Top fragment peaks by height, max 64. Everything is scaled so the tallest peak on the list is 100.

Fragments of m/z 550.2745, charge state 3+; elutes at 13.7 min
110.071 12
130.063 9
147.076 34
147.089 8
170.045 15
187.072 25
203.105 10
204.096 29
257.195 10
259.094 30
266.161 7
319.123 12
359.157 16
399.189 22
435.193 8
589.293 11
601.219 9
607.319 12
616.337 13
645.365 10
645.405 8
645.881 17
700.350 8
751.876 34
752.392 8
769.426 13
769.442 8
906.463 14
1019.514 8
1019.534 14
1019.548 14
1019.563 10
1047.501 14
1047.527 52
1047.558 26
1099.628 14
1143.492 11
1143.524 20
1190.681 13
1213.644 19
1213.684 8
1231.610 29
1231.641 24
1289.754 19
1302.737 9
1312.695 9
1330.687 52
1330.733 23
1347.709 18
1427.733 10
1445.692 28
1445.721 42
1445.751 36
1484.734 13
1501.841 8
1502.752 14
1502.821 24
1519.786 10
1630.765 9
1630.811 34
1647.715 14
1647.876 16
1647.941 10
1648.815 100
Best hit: DYRHKFSLPSVDGQ (prob. 99%)
Chemical formula: C73H109N21O23
Calculated mass: 1647.8005 Da
Share of listed intensity explained: 48%
Bond coverage: 7 of 13
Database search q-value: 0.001
Organism: Homo sapiens
Fragment assignments: immonium H (110.071), y1 (147.076), y2-NH3 (187.072), y2 (204.096), y3 (319.123), internal SVDG (359.157), internal PSVD (399.189), b3 (435.193), b10-H2O^2+ (607.319), b5 (700.350), b13^2+ (751.876), a8 (1019.534), b8 (1047.527), b10-H2O (1213.644), b10 (1231.610), b11-H2O (1312.695), b11 (1330.687), b12-H2O (1427.733), b12 (1445.721), b13-H2O (1484.734), b13 (1502.752), precursor (1648.815)

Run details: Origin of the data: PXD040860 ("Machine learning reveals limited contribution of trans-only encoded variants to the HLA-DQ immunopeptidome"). This sample is of Homo sapiens origin. Experimental condition: run type: fraction series; strain: IHW09072; material: HLA-homozygous B lymphoblastoid cells; medium: RPMI with 15% fetal bovine serum and sodium pyruvate; extract: HLA-DQ-bound peptides (SPVL3 antibody affinity eluate); fraction: RP-HPLC fraction 20. No protease was added before measurement. The experiment used TripleTOF 5600 as its mass spectrometer.